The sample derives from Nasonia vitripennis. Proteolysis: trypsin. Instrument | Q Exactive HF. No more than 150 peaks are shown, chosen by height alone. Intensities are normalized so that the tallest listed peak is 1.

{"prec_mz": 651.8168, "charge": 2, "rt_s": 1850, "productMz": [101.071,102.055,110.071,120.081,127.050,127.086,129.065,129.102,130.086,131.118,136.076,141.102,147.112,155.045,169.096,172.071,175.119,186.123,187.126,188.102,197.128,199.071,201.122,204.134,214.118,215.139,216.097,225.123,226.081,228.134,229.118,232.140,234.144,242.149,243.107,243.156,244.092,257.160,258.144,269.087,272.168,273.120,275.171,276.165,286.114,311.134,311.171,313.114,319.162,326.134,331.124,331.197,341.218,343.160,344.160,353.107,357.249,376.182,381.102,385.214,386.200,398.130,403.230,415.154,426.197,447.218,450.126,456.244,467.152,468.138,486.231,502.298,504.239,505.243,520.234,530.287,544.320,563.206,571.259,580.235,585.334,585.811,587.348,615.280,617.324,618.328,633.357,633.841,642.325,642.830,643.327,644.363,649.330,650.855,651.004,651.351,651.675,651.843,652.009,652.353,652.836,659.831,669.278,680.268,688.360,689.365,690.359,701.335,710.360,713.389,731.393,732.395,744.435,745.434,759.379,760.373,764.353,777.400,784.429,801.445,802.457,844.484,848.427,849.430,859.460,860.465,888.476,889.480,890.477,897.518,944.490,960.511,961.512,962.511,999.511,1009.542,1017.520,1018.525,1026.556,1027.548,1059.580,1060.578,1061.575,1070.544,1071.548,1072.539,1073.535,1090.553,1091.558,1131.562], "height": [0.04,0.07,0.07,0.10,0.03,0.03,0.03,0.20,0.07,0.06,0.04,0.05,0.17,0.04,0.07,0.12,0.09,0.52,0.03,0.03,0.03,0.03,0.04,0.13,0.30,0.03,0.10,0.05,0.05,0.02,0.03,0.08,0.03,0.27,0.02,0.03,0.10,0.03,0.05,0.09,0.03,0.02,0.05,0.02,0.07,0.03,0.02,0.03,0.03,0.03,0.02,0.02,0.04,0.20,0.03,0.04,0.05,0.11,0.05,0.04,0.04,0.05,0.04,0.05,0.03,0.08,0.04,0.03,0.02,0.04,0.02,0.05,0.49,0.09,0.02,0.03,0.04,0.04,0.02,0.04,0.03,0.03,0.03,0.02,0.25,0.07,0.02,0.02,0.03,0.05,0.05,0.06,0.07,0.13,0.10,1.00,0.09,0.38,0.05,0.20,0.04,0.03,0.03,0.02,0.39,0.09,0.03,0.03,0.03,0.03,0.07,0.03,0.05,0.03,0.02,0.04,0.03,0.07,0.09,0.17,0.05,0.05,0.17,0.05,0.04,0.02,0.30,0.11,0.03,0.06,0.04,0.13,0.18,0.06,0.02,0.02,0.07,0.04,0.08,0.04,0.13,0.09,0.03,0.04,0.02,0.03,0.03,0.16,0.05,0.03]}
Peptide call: GNNESLAIGAGDGK (99%)
Chemical formula: C52H87N17O22
Calculated mass: 1301.6212 Da
Precursor error: -1.6 ppm
Cleavages seen: 12 of 13
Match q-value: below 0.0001
Measured neutral mass: 1301.619 Da
Order taken from the database: G1-N2
Fragment annotation: 102.055: E immonium, 129.102: y(1)-H2O, 130.086: y(1)-NH3, 147.112: y(1), 155.045: b(2)-NH3, 172.071: b(2), 186.123: y(2)-H2O, 187.126: y(2)-H2O M+1, 204.134: y(2), 242.149: int AIG, 244.092: int AGD, 269.087: b(3)-NH3, 286.114: b(3), 313.114: int NES-H2O, 319.162: y(3), 331.124: int NES, 376.182: y(4), 398.130: b(4)-NH3, 415.154: b(4), 447.218: y(5), 486.231: y(6)-H2O, 504.239: y(6), 505.243: y(6) M+1, 617.324: y(7), 618.328: y(7) M+1, 669.278: b(7)-NH3, 688.360: y(8), 689.365: y(8) M+1, 801.445: y(9), 888.476: y(10), 889.480: y(10) M+1, 890.477: y(10) M+2, 999.511: y(11)-H2O, 1017.520: y(11), 1018.525: y(11) M+1, 1131.562: y(12)
Further peaks fit a co-eluting peptide: NVELAQM(ox)VQQK [z=2] - 214.118: b(2), 275.171: y(2), 343.160: b(3), 403.230: y(3), 456.244: b(4), 502.298: y(4), 649.330: y(5), 848.427: y(7), 961.512: y(8), 1090.553: y(9)